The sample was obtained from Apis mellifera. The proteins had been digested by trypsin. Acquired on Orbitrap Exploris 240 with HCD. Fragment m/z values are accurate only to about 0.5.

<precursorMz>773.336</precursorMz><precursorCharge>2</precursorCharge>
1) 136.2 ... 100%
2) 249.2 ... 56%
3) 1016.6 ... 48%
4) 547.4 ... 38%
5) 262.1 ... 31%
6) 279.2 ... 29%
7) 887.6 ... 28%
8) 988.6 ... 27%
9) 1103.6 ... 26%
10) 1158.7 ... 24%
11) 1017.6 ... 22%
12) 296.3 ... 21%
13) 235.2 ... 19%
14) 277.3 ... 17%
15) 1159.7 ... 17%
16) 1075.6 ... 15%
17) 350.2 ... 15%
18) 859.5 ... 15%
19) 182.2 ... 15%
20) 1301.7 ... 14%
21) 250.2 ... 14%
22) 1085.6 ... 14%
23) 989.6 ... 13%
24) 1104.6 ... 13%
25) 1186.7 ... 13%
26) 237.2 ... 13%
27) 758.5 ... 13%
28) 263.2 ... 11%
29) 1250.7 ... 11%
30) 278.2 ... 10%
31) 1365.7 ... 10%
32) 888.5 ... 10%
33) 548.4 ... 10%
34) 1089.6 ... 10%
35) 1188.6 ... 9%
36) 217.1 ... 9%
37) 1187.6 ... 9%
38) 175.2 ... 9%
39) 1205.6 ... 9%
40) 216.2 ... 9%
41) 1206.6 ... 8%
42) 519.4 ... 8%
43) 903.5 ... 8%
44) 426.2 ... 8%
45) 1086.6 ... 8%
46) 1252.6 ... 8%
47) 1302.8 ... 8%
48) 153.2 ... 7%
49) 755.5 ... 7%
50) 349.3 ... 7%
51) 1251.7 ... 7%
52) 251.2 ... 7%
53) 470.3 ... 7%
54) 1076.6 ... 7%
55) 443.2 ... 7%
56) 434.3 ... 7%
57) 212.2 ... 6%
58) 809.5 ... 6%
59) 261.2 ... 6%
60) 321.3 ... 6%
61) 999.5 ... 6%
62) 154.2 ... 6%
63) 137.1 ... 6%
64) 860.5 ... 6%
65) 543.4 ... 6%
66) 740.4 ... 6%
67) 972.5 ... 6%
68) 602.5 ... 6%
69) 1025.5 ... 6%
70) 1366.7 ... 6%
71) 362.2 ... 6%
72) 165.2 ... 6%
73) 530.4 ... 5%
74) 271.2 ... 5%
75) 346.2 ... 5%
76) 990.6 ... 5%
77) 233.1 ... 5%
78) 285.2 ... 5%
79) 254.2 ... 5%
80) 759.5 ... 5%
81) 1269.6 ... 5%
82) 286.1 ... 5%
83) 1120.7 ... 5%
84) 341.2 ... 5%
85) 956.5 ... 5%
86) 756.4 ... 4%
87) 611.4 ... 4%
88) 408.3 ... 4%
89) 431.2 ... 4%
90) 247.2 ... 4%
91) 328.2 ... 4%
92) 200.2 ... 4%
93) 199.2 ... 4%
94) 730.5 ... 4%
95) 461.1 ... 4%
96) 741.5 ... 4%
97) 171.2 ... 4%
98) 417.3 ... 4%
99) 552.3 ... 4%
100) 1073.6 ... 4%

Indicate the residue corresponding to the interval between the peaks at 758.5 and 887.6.
Delta = 129.1; match: glutamate (E) (residue mass 129.0).

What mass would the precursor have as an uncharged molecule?
1544.657 Da [(m/z − 1.00728) × 2].

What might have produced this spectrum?
IYNRPNEESM[Oxidation]NY (prob. 0.99)

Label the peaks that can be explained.
Y immonium at 136.2, y1-NH3 at 165.2, y1 at 182.2, a2 at 249.2, b2 at 277.3, y2-NH3 at 279.2, y2 at 296.3, y3-NH3 at 426.2, y3 at 443.2, a4 at 519.4, b4 at 547.4, b4 M+1 at 548.4, a6 at 730.5, b6 at 758.5, b6 M+1 at 759.5, a7 at 859.5, b7 at 887.6, b7 M+1 at 888.5, a8 at 988.6, b8 at 1016.6, b8 M+1 at 1017.6, a9 at 1075.6, b9-H2O at 1085.6, b9 at 1103.6, b9 M+1 at 1104.6, b10 at 1250.7, y10-NH3 at 1252.6, y10 at 1269.6

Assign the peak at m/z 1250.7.
mz=1250.7; ion=b10; description=the first 10 residues (IYNRPNEESM), charge 1+

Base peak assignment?
The signal at m/z 136.2 corresponds to Y immonium, namely the immonium ion of tyrosine.

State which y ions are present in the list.
y1, y2, y3 and y10.